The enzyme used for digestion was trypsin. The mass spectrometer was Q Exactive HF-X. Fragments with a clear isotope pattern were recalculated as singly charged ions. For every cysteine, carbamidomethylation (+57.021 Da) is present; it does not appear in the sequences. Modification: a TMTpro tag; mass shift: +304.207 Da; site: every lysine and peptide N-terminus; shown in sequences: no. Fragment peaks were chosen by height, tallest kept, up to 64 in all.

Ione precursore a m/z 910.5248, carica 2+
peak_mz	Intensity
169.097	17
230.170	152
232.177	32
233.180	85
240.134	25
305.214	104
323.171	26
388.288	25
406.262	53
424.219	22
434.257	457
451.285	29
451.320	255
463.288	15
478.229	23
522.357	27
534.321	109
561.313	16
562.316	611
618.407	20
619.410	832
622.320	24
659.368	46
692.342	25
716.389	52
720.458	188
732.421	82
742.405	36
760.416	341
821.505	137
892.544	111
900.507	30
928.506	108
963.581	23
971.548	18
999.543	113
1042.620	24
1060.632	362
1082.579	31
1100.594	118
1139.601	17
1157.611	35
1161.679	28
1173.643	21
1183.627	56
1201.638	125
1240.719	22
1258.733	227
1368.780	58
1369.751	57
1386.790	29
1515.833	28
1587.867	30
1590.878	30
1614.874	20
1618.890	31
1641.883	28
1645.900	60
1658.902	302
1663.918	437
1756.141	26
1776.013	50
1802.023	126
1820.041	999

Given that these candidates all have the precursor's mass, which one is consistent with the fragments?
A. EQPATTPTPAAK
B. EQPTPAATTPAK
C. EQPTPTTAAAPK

Pick B, EQPTPAATTPAK. Totals of matched b and y ions: 9 for A, 19 for B and 13 for C.

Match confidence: 99%
Peak assignments: 1820.041 precursor; 619.410 y3; 562.316 b2; 434.257 b1; 1060.632 y8; 760.416 b4; 451.320 y1; 1258.733 y10; 720.458 y4; 821.505 y5; 1201.638 b9; 1100.594 b8; 999.543 b7; 892.544 y6; 534.321 a2; 928.506 b6; 305.214 intact tag; 732.421 a4; 1368.780 y11-H2O; 1183.627 b9-H2O; 406.262 a1; 659.368 b3; 742.405 b4-H2O; 1082.579 b8-H2O; 900.507 a6; 1386.790 y11; 1161.679 y9; 522.357 y2; 240.134 int. PAA; 1042.620 y8-H2O; 963.581 y7; 1240.719 y10-H2O; 424.219 int. QPTP; 1173.643 a9; 971.548 a7; 169.097 int. PA